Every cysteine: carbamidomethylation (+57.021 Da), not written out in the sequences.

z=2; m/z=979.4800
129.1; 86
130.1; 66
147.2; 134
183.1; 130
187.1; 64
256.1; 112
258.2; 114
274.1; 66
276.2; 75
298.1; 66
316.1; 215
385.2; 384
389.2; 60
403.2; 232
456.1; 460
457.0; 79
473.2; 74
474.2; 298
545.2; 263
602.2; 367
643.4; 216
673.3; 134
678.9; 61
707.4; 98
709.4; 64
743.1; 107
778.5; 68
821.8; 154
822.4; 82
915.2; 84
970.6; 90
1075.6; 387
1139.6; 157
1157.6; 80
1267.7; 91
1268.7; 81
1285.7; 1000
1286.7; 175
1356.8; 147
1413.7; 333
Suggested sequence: (+42.01)-SADSAAGAPLPRLCCLEK [almost certain]
Mods: acetylation on the N-terminus
Chemical formula: C81H136N24O28S2
Calculated monoisotopic mass: 1956.9397 Da
Precursor mass error: +2.9 ppm
Explained intensity: 91%
Cleavages seen: 13 of 17
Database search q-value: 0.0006
Neutral mass: 1956.945 Da
Marked peaks:
y1-H2O: 129.1
y1: 147.2
b2-H2O: 183.1
y2-H2O: 258.2
y2: 276.2
b3-H2O: 298.1
b3: 316.1
b4-H2O: 385.2
y3: 389.2
b4: 403.2
b5-H2O: 456.1
b5-H2O isotope: 457.0
b5: 474.2
b6: 545.2
b7: 602.2
y10^2: 643.4
b8: 673.3
y11^2: 678.9
y12^2: 707.4
y5: 709.4
y13^2: 743.1
y14^2: 778.5
y15^2: 821.8
y6: 822.4
y17^2: 915.2
parent-H2O^2: 970.6
y8: 1075.6
y10-H2O: 1267.7
y10-H2O isotope: 1268.7
y10: 1285.7
y10 isotope: 1286.7
y11: 1356.8
y12: 1413.7

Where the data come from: Sample origin: Sus scrofa domesticus. Experimental condition: strain: Duroc; material: seminal plasma extracellular vesicles; method: nano-LC C18, Orbitrap Fusion Lumos, positive mode, data-dependent acquisition. Proteolysis was carried out with trypsin. Fragmentation used: HCD. Fragment tolerance: 0.5 m/z.